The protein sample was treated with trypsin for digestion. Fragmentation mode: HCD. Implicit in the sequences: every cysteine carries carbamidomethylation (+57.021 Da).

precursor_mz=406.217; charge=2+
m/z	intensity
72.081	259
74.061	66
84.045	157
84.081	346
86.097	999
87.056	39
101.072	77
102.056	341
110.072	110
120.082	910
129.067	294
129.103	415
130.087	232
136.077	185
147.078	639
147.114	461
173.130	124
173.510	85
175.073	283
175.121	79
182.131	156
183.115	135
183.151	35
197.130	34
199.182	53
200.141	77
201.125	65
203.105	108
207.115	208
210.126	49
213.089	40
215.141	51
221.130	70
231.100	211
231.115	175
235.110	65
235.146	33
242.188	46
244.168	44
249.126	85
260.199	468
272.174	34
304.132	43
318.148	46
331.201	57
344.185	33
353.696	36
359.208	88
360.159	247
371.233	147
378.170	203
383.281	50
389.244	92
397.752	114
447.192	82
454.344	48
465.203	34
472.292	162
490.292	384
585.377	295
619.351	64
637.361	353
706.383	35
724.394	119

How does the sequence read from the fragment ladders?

For the precursor at m/z 406.217 in charge state 2+, the neutral mass is 810.419 Da.

y ladder (C-terminus first), start = water + proton (19.018):
y1 147.114: +128.096 = K
y2 260.199: +113.085 = L/I
y3 389.244: +129.045 = E
y4 490.292: +101.048 = T
y5 637.361: +147.069 = F
y6 724.394: +87.033 = S
Step from the last y ion to MH+: 87.03 = S

Peptide match SSFTEIK; calc. mass 810.412 Da. Note that the steps do not separate L from I.

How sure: confident, 99%
Fragment matches: 74.061 immonium T, 84.045 immonium E-H2O, 84.081 immonium K-NH3, 86.097 immonium L/I, 102.056 immonium E, 120.082 immonium F, 129.103 y1-H2O, 130.087 y1-NH3, 147.078 a2, 147.114 y1, 175.073 b2, 203.105 internal-TE-CO, 207.115 internal-SF-CO, 213.089 internal-TE-H2O, 221.130 internal-FT-CO, 231.100 internal-TE, 231.115 internal-FT-H2O, 235.110 internal-SF, 242.188 y2-H2O, 249.126 internal-FT, 260.199 y2, 304.132 b3-H2O, 344.185 internal-TEI, 353.696 y6-H2O 2+, 360.159 internal-FTE-H2O, 371.233 y3-H2O, 378.170 internal-FTE, 389.244 y3, 465.203 internal-SFTE, 490.292 y4, 619.351 y5-H2O, 637.361 y5, 706.383 y6-H2O, 724.394 y6